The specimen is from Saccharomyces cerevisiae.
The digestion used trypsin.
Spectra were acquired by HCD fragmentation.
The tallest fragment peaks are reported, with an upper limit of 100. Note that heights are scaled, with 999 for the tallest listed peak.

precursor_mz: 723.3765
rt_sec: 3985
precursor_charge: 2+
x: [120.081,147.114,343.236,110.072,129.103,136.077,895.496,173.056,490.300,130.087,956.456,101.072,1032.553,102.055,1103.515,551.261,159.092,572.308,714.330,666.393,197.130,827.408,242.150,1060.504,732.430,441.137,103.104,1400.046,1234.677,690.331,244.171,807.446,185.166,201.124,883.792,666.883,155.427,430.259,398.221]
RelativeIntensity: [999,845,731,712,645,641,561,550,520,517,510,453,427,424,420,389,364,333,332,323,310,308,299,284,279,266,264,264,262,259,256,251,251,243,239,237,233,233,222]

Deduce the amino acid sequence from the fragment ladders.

The neutral mass is 1444.738 Da for the 2+ precursor at m/z 723.3765.

y ions, from the C-terminus, starting at water plus a proton (19.018):
y1 147.114: +128.096 = K
y3 343.236: +196.122 = tentatively P + V, order unknown
y4 490.300: +147.064 = F
y6 732.430: +242.130 = tentatively E + L/I, or K + N, order unknown
y7 895.496: +163.066 = Y
y8 1032.553: +137.057 = H
Remaining mass between the last y ion and MH+: 413.19 = a gap, left open

Stepping through the b ions from the N-terminus, beginning from a proton (1.007):
b? 173.056: +172.049 = tentatively D + G, order unknown
b? 551.261: +378.205 = a gap, left open
b? 714.330: +163.069 = Y
b? 827.408: +113.078 = L/I
b? 956.456: +129.048 = E
b? 1103.515: +147.059 = F
Spacing between the final b ion and MH+ minus water: 324.22 = a gap, left open

Between the cleavages of b 173.056 and y 1032.553, by the precursor mass: 241.14 = tentatively L/I + Q, order unknown

Reading, N- to C-terminus: [172.049][241.14]HYLEF[196.122]K (unresolved stretches are given as masses). L stands for leucine or isoleucine, which have the same mass.

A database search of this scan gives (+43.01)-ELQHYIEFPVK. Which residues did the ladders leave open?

The gap of 172.049 is (+43.01)-E, calculated 172.048.
The gap of 241.14 is LQ, calculated 241.143.
The gap of 196.122 is PV, calculated 196.121.
Its calculated mass is 1444.735 Da, and the precursor gives 1444.738.

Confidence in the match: probable, 85%
Annotated peaks: 101.072 imm(Q); 102.055 imm(E); 110.072 imm(H); 120.081 imm(F); 129.103 y1-H2O; 130.087 y1-NH3; 136.077 imm(Y); 147.114 y1; 173.056 b1; 197.130 internal-PV; 242.150 internal-LQ; 343.236 y3; 490.300 y4; 551.261 b4; 714.330 b5; 732.430 y6; 827.408 b6; 895.496 y7; 956.456 b7; 1032.553 y8; 1103.515 b8